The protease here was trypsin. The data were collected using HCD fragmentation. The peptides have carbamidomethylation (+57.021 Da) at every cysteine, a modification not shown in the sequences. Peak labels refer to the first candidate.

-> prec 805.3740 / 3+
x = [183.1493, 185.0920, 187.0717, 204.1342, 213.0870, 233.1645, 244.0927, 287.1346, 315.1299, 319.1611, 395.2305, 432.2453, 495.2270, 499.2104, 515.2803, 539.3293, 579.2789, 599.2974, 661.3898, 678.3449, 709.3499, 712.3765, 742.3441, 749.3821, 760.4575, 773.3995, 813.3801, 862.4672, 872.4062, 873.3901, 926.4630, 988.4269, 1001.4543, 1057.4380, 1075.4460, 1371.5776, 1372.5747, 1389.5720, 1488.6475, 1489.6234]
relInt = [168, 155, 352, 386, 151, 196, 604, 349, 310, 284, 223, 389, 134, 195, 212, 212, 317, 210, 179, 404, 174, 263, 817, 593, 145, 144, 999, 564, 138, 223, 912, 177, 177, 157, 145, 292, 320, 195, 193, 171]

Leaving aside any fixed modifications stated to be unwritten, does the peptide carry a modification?
Modified: yes (oxidation on M19).

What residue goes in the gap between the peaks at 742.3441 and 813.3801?
The observed gap, 71.0360, agrees with the residue mass of alanine (A), 71.0371.

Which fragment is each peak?
185.0920 is PS internal, 187.0717 is b2+, 204.1342 is y2+, 244.0927 is b3+, 287.1346 is a4+, 315.1299 is b4+, 319.1611 is y3+, 395.2305 is PSPI internal, 432.2453 is y4+, 495.2270 is IAYM[+15.9949] internal, 499.2104 is b6+, 515.2803 is y5-CH4SO+, 579.2789 is y5+, 678.3449 is y6-CH4SO+, 709.3499 is b8+, 742.3441 is y6+, 749.3821 is y7-CH4SO+, 813.3801 is y7+, 862.4672 is y8-CH4SO+, 872.4062 is b9+, 926.4630 is y8+, 1001.4543 is b10+, 1371.5776 is b14-H2O+, 1372.5747 is b14-H2O+ isotope, 1389.5720 is b14+, 1488.6475 is b15+

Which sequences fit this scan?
{"GEGAPSPIYEGEDSVIAYM[+15.9949]LDGK": "99%"}

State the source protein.
2-methylcitrate dehydratase (B9G79_06770, A0A1Z3N741, Bdellovibrio bacteriovorus), residues 238 to 260 (shared; other genes: 3).

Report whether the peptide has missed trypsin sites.
Zero.

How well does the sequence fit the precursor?
theoretical_mz=805.3738; error=+0.3 ppm.

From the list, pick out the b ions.
b2, b3, b4, b6, b8, b9, b10, b14 and b15.